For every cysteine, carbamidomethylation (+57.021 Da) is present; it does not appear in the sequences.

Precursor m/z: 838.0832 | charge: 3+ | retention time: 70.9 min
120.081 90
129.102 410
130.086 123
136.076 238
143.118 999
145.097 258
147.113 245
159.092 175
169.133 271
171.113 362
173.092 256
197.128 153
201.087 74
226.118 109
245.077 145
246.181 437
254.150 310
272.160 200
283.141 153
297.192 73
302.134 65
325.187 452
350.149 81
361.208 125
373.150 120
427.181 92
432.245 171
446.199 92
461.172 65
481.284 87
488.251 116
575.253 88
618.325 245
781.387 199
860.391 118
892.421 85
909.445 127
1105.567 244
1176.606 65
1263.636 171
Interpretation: GITAEDSYGNKISAPVQYWADVK 0.99
Theoretical neutral mass: 2511.2282 Da
Explained intensity: 88%
Backbone bonds with an ion: 12 of 22
Source protein: Galactose/glucose-binding lipoprotein (mglB, Q73KK1)
Protein positions: 269-291
Observed mass: 2511.228 Da
Order taken from the database: G1-I2, A4-I12, P15-V16
Interpreted peaks: y1-H2O (129.10); y1-NH3 (130.09); imm. Y (136.08); a2 (143.12); int TA-CO (145.10); y1 (147.11); imm. W (159.09); int PV-CO (169.13); b2 (171.11); int TA (173.09); int PV (197.13); int AE (201.09); int ED (245.08); y2 (246.18); b3-H2O (254.15); b3 (272.16); int TAE (302.13); b4-H2O (325.19); int YW (350.15); y3 (361.21); int WAD (373.15); y4 (432.25); int PVQY (488.25); y5 (618.33); y6 (781.39); y7-NH3 (892.42); y7 (909.45); y9 (1105.57); y10 (1176.61); y11 (1263.64)

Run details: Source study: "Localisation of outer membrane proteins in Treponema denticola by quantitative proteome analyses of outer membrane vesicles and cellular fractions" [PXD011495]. The analysed material came from Treponema denticola ATCC 35405. The sample: strain: ATCC 35405. For digestion, trypsin was used. The instrument in this experiment was Q Exactive.